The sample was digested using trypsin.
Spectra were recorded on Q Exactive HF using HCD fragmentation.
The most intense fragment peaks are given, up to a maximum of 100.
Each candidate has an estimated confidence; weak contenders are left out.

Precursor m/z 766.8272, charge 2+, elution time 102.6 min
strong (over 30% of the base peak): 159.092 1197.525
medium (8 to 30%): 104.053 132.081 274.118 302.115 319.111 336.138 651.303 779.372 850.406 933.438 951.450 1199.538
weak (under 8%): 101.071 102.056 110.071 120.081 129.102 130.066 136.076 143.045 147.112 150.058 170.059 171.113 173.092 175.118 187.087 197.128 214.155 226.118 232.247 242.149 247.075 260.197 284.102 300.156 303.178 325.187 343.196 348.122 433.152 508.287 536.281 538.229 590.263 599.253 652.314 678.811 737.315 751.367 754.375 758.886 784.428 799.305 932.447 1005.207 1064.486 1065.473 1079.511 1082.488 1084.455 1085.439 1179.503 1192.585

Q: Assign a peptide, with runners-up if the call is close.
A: IGEVHDGAATMDWM (high)

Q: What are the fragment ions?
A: 102.056: immonium E | 104.053: immonium M | 110.071: immonium H | 150.058: y1 | 159.092: immonium W | 171.113: b2 | 173.092: internal AT | 247.075: internal MD | 274.118: internal DW-CO | 300.156: b3 | 302.115: internal DW | 336.138: y2 | 348.122: internal TMD | 433.152: y3-H2O | 508.287: a5 | 536.281: b5 | 590.263: b12-H2O²⁺ | 599.253: b12²⁺ | 651.303: b6 | 779.372: b8 | 850.406: b9 | 933.438: b10-H2O | 951.450: b10 | 1064.486: b11-H2O | 1082.488: b11 | 1179.503: b12-H2O | 1197.525: b12

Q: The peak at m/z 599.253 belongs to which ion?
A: The m/z 599.253 peak is b12²⁺, meaning the first 12 residues (IGEVHDGAATMD), charge 2+.